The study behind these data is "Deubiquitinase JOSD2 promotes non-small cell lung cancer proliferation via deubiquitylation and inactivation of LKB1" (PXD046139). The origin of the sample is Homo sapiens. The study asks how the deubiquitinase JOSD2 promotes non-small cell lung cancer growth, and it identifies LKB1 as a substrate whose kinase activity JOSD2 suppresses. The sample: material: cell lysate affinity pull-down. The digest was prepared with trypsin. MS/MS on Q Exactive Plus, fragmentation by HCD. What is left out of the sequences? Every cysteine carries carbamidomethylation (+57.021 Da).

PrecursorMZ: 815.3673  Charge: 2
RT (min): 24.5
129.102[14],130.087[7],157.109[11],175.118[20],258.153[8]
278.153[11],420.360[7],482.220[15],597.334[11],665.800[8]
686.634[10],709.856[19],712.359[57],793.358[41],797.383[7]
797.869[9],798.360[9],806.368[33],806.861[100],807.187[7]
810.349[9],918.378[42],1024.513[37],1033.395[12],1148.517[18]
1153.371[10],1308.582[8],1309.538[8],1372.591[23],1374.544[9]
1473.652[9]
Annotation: y1 175.12, y3 482.22, y7 918.38, y8 1033.40, y11 1372.59, y12 1473.65, b2 258.15, b5 597.33, b6 712.36, b10 1148.52, y1-H2O 157.11, parent-H2O 2+ 806.37, parent-NH3 2+ 806.86
What it could be:
#1 RTPLEDYSGECFR (0.99)
Mods: only the fixed ones; Organism: Homo sapiens; Observed mass: 1628.720 Da